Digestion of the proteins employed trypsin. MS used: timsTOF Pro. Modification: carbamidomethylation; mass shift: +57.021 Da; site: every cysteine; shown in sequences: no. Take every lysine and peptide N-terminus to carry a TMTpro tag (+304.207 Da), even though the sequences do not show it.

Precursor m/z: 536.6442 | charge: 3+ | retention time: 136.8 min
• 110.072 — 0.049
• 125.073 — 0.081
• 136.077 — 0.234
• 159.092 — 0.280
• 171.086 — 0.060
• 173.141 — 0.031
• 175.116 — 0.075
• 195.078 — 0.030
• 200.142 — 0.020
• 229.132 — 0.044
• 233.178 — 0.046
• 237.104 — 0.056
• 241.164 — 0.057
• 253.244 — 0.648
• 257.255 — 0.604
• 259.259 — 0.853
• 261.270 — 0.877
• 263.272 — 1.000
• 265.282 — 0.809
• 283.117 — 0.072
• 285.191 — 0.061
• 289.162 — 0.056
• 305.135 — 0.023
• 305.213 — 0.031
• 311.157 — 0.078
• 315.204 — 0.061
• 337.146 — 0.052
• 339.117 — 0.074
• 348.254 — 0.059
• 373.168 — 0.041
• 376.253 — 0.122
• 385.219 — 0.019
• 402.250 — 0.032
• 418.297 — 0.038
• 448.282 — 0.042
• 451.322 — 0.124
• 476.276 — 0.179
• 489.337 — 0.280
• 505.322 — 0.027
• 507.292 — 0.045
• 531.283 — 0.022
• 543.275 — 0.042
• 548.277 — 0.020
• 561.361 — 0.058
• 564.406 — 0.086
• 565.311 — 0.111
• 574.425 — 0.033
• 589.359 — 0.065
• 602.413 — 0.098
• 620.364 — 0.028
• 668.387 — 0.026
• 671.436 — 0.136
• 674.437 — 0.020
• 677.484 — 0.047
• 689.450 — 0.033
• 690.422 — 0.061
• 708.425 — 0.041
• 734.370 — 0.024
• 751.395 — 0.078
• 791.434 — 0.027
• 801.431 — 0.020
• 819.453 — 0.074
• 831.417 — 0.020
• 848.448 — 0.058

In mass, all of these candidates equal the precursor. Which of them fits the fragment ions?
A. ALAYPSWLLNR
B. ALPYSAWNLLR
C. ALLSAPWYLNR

C, sequence ALLSAPWYLNR. Counting the matched b and y ions gives 5 for A, 3 for B and 10 for C.

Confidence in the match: 99%
Peak assignments: 136.077: imm(Y) | 159.092: imm(W) | 175.116: y1 | 289.162: y2 | 305.213: tag ion | 348.254: a1 | 376.253: b1 | 385.219: y3-NH3 | 402.250: y3 | 489.337: b2 | 548.277: y4-NH3 | 565.311: y4 | 574.425: a3 | 602.413: b3 | 671.436: b4-H2O | 689.450: b4 | 734.370: y5-NH3 | 751.395: y5 | 831.417: y6-NH3 | 848.448: y6